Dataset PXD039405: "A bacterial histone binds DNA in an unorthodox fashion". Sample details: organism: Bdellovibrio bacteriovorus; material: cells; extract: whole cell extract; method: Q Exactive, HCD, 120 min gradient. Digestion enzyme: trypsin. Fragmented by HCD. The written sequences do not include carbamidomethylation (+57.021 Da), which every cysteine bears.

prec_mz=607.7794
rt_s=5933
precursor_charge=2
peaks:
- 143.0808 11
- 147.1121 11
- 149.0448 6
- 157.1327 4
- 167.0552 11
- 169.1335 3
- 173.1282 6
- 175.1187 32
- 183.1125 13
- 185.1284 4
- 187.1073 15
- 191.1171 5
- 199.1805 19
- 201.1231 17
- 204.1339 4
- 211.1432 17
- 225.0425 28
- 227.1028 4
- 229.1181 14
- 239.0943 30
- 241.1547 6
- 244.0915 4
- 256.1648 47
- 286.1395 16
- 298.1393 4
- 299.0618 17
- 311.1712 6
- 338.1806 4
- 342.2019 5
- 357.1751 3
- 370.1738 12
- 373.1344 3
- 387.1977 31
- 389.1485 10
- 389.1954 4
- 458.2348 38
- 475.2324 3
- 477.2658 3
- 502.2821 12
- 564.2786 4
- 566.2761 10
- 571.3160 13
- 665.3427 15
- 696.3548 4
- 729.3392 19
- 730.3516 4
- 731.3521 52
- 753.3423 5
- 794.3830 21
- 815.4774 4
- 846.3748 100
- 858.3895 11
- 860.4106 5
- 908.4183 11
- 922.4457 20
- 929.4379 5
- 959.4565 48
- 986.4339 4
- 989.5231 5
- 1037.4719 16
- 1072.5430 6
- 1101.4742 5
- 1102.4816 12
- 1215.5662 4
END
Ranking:
* LDGAEYLM[+15.9949]MR (low, 50%)
* LDGAEYLMM[+15.9949]R (low, 45%)
The fragments leave the site open.
Protein: Co-chaperonin GroES (groES, A0A1Z3NDR4) | Position in protein: 80-89 | Protein's organism: Bdellovibrio bacteriovorus | Neutral mass: 1213.544 Da
Fragment annotation for the first candidate: 175.1187 y1; 201.1231 a2; 229.1181 b2; 286.1395 b3; 357.1751 b4; 389.1954 y3-CH4SO; 502.2821 y4-CH4SO; 566.2761 y4; 665.3427 y5-CH4SO; 729.3392 y5; 794.3830 y6-CH4SO; 858.3895 y6; 922.4457 y8-CH4SO; 929.4379 y7; 986.4339 y8; 1037.4719 y9-CH4SO; 1101.4742 y9
Probably co-isolated: AALIDCLAPDR, charge 2, m/z 607.81; its peaks: 143.0808 b2; 256.1648 b3; 387.1977 y3; 458.2348 y4; 571.3160 y5; 731.3521 y6; 846.3748 y7; 959.4565 y8; 1072.5430 y9